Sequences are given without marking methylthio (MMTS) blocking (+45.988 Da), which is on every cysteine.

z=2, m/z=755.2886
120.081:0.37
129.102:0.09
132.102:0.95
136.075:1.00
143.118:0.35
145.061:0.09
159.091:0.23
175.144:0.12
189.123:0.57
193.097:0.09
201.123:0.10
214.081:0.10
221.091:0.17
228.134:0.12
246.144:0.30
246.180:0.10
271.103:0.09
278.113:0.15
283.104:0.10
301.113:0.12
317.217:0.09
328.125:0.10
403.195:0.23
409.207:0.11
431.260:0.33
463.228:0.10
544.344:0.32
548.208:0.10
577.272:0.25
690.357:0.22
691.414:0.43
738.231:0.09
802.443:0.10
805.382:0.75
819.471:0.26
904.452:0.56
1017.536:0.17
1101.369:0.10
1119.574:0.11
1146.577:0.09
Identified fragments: 132.102 is y_1 +L, 189.123 is y_2 +G, 246.144 is y_3 +G, 409.207 is y_4 +Y, 145.061 is b_2 +GS, 1101.369 is b_14, 228.134 is y_3-18, 214.081 is b_3-18, 271.103 is b_4-18, 328.125 is b_5-18, 738.231 is b_9-18, 278.113 is int(GGY), 120.081 is imm F, 136.075 is imm Y
Rank 1: GSSGGGCFGGSSGGYGGL
Conf.: high
PTMs: only the fixed ones | Formula: C60H88N18O24S2 | Theoretical neutral mass: 1508.5660 Da | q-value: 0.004 | From protein: Keratin, type I cytoskeletal 10 (KRT10, P13645) | Protein positions: 60-77

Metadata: The sample material stems from Marchantia polymorpha. The enzyme used for digestion was trypsin. Acquisition details: instrument Orbitrap Exploris 480, fragmentation HCD.